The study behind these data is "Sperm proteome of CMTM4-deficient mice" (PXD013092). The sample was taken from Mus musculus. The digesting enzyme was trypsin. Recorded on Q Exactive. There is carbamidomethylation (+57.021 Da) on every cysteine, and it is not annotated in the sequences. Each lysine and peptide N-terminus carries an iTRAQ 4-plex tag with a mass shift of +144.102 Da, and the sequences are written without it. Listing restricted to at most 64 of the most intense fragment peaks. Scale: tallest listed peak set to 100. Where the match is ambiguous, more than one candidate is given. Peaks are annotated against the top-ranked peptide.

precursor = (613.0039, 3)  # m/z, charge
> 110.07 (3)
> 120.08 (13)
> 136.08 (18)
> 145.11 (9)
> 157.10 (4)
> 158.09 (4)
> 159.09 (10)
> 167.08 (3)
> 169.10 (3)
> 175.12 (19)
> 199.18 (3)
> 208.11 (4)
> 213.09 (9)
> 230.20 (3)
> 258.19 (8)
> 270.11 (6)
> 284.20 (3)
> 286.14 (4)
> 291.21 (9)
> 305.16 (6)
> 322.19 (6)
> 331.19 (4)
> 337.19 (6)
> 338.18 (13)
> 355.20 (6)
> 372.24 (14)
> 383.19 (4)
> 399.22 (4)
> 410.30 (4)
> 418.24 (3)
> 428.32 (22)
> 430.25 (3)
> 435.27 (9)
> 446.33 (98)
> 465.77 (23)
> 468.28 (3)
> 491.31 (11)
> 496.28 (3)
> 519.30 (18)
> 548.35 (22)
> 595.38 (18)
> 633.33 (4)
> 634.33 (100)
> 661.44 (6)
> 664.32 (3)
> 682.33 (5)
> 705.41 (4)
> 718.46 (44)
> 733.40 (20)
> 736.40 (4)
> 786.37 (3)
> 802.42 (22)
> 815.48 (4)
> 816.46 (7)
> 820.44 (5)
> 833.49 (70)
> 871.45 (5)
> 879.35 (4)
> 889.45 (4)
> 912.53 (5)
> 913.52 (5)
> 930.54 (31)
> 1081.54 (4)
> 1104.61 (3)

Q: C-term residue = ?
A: R (arginine).

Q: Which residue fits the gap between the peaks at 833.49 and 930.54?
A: Observed difference: 97.05. Matching residue: proline (P). Residue mass: 97.05.

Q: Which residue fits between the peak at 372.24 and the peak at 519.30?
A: Gap 147.06: phenylalanine (F), residue mass 147.07.

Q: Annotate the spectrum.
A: 175.12 [y(1)]; 322.19 [y(2)]; 435.27 [y(3)]; 548.35 [y(4)]; 661.44 [y(5)]; 718.46 [y(6)]; 833.49 [y(7)]; 930.54 [y(8)]; 465.77 [y(8)++]; 1104.61 [y(10)]; 258.19 [b(1)]; 372.24 [b(2)]; 519.30 [b(3)]; 634.33 [b(4)]; 733.40 [b(5)]; 820.44 [b(6)]; 158.09 [y(1)-NH3]; 305.16 [y(2)-NH3]; 418.24 [y(3)-NH3]; 816.46 [y(7)-NH3]; 913.52 [y(8)-NH3]; 802.42 [b(6)-H2O]; 889.45 [b(7)-H2O]; 230.20 [a(1)]; 491.31 [a(3)]; 705.41 [a(5)]; 213.09 [int(PN[Deamidated])]; 270.11 [int(PN[Deamidated]G)]; 284.20 [int(GIL)]; 286.14 [int(N[Deamidated]GI)]; 383.19 [int(PN[Deamidated]GI)]; 399.22 [int(N[Deamidated]GIL)]; 496.28 [int(PN[Deamidated]GIL)]; 120.08 [F immonium]; 145.11 [tag ion]

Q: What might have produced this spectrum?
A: LNFDVSSPN[Deamidated]GILLFR
How sure: 0.99

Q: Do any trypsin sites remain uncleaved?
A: Missed cleavages: none.